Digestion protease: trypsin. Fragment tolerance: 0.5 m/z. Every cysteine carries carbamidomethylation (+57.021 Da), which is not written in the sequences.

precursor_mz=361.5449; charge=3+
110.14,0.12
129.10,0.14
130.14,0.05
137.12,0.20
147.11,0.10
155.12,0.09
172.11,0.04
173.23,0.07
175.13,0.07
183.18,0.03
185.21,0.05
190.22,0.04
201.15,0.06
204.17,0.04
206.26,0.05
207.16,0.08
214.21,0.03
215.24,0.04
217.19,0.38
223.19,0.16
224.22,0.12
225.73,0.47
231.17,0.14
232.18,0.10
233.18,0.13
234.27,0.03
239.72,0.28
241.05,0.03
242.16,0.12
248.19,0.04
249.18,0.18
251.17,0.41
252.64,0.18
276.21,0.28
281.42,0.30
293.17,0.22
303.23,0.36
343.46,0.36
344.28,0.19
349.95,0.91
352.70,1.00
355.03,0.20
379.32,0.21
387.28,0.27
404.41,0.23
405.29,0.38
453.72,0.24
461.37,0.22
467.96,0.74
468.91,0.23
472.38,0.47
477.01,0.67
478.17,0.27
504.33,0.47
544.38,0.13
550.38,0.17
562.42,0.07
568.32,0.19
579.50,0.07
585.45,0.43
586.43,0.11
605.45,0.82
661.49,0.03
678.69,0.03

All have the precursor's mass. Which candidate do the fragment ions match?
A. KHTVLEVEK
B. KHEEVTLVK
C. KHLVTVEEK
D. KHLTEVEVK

Answer: C
For the b and y ions, the match counts are 10 for A, 4 for B, 16 for C and 8 for D.

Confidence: high, 99%
Fragment matches:
imm(H) 110.14
y1 147.11
b3^2+ 190.22
b4^2+ 239.72
b2-18 248.19
b2-17 249.18
y4^2+ 252.64
y2 276.21
b5-18^2+ 281.42
y5^2+ 303.23
y6^2+ 352.70
b3 379.32
y3-18 387.28
b7^2+ 404.41
y3 405.29
y4 504.33
b5-17 562.42
b5 579.50
y5 605.45
b6-17 661.49